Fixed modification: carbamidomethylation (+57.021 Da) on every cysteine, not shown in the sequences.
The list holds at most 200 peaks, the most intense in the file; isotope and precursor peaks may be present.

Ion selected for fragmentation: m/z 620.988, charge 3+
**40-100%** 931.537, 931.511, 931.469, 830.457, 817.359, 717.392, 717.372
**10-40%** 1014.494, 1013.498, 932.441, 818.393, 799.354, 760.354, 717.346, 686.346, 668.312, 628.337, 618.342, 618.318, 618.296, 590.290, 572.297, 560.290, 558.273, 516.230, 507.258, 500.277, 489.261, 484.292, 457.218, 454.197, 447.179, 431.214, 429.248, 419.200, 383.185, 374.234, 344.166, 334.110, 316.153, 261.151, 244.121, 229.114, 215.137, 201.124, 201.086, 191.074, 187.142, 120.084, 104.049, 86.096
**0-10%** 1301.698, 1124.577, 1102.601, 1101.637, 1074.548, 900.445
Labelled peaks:
y2	261.151
y3	374.234
y4	489.261
y5	618.318
y6	717.372
y7	830.457
y8	931.511
y12	1301.698
b3	334.110
b7	760.354
b8	817.359
b8-H2O	799.354
b10-H2O	1013.498
imm. L/I	86.096
Top candidate: MSDILAEGITIVEDINK
Confidence in the match: 99%
Alternative assignments: nothing close
Modifications: none | Chemical formula: C80H137N19O29S | Monoisotopic mass: 1859.9550 Da | Matched intensity: 38% | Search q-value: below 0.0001 | From protein: Syntaxin-binding protein 2 (STXBP2, Q15833) | Protein positions: 47-63 | Taxon: Homo sapiens | Measured neutral mass: 1859.942 Da

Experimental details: The biological material was derived from Homo sapiens. Sample details: material: induced pluripotent stem cells; strain: 32R1-P32. Peptides were produced with trypsin as the protease. Source instrument: TripleTOF 5600.